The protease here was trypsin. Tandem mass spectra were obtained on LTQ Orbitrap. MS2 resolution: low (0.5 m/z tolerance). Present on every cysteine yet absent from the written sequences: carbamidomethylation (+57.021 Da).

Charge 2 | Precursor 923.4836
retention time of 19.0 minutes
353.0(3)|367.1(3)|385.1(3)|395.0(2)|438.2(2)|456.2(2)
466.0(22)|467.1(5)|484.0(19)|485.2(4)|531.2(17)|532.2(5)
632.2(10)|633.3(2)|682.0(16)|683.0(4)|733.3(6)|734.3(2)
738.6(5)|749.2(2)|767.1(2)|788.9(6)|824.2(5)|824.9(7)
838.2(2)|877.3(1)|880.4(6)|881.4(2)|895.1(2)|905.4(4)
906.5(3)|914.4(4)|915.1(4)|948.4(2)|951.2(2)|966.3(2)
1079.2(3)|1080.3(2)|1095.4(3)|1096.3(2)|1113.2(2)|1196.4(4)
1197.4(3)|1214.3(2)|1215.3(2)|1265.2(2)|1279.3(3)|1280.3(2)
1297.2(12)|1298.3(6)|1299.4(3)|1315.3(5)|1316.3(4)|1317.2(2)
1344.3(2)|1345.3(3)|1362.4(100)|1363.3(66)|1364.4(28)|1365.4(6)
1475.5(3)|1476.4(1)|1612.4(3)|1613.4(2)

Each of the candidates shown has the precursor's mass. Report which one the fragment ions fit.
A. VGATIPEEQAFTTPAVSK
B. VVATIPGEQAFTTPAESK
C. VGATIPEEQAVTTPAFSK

VVATIPGEQAFTTPAESK, listed as B.

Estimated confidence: very strong
Identified fragments:
* 531.2 = y(5)
* 632.2 = y(6)
* 733.3 = y(7)
* 880.4 = y(8)
* 1362.4 = y(13)
* 682.0 = y(13)++
* 788.9 = y(15)++
* 484.0 = b(5)
* 353.0 = b(4)-H2O
* 466.0 = b(5)-H2O
* 1095.4 = b(11)-H2O
* 456.2 = a(5)
* 914.4 = precursor-H2O++
* 467.1 = b(5)-H2O isotope
* 485.2 = b(5) isotope
* 532.2 = y(5) isotope
* 734.3 = y(7) isotope
* 881.4 = y(8) isotope
* 1096.3 = b(11)-H2O isotope
* 1363.3 = y(13) isotope